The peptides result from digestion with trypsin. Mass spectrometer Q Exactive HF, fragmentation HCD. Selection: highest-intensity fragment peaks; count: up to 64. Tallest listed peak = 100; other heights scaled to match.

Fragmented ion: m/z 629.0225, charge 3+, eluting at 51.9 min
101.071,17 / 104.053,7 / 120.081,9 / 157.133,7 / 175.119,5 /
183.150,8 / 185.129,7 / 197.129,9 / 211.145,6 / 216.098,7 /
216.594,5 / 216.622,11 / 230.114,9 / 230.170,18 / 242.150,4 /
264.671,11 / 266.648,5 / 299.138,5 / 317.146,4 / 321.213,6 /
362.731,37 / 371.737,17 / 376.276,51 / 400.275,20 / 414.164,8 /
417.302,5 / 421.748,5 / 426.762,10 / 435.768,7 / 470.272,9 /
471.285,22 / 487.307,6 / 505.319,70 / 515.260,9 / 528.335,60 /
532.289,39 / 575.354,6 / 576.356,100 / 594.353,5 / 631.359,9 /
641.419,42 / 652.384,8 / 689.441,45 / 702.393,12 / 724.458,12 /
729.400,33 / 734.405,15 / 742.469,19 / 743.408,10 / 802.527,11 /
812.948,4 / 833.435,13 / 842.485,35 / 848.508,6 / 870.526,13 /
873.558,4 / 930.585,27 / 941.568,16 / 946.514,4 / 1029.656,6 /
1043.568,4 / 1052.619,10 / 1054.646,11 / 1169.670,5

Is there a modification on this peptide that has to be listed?
Yes, modified as follows: a TMT 6/10/11-plex tag on the N-terminus.

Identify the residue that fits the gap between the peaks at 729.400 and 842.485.
The observed gap, 113.085, agrees with the residue mass of leucine or isoleucine (L/I), 113.084.

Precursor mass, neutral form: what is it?
1884.046 Da = 3 × (m/z − 1.00728).

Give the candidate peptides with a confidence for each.
[TMT6plex]-VGLDDLPLMAVPPYR
Confidence: almost certain

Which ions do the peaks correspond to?
104.053,immonium M
175.119,y1
230.170,cleaved tag
266.648,y4++
515.260,y4-NH3
532.289,y4
631.359,y5
702.393,y6
729.400,b5
833.435,y7
842.485,b6
946.514,y8
1043.568,y9
1052.619,b8

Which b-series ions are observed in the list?
b5, b6 and b8.

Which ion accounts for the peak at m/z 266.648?
The signal at m/z 266.648 corresponds to y4++, namely the last 4 residues (PPYR), charge 2+.

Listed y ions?
y1, y4, y5, y6, y7, y8 and y9.